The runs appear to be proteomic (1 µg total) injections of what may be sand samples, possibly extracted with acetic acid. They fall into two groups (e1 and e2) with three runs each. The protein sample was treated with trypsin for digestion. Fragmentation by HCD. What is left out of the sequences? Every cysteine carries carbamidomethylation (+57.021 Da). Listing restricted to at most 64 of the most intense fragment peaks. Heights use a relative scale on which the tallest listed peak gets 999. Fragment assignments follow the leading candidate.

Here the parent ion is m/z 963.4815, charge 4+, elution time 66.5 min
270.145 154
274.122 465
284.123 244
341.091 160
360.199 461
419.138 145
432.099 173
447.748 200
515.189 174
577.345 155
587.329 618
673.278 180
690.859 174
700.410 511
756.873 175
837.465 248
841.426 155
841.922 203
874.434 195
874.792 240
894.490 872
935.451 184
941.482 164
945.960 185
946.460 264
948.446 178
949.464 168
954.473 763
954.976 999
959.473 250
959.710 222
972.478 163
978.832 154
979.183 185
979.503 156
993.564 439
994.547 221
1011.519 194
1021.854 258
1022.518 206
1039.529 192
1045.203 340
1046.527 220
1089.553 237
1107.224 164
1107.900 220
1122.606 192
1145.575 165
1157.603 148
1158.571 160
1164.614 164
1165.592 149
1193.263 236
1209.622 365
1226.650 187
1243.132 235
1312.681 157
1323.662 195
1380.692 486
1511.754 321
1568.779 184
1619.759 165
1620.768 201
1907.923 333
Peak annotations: 360.199 (y(4)) | 587.329 (y(6)) | 700.410 (y(7)) | 837.465 (y(8)) | 894.490 (y(9)) | 447.748 (y(9)++) | 993.564 (y(10)) | 1122.606 (y(11)) | 1209.622 (y(12)) | 1323.662 (y(13)) | 1380.692 (y(14)) | 690.859 (y(14)++) | 1511.754 (y(15)) | 841.426 (y(17)++) | 1907.923 (y(19)) | 954.473 (y(19)++) | 1039.529 (y(21)++) | 1157.603 (y(23)++) | 874.434 (y(26)+++) | 978.832 (y(29)+++) | 1045.203 (y(31)+++) | 1107.224 (y(32)+++) | 1193.263 (y(35)+++) | 274.122 (b(2)) | 972.478 (b(18)++) | 945.960 (y(19)-NH3++) | 515.189 (b(5)-NH3) | 284.123 (int. PEG) | 419.138 (int. CSGN) | 841.922 (y(17)++ isotope) | 946.460 (y(19)-NH3++ isotope) | 954.976 (y(19)++ isotope)
Candidate sequences:
#1 LCSGNWAQIEAHGLHVGLPEGLMGNSEVGHLNIGAGR (99%)
Modifications: only the fixed ones; Calculated monoisotopic mass: 3849.8791 Da; Matched intensity: 64%; Precursor neutral mass: 3849.897 Da; Order taken from the database: L1-C2, S3-N5, A7-Q8, I9-A11, H12-L14, H15-V16, G17-L18, P19-E20, G21-L22, N32-I33, G34-R37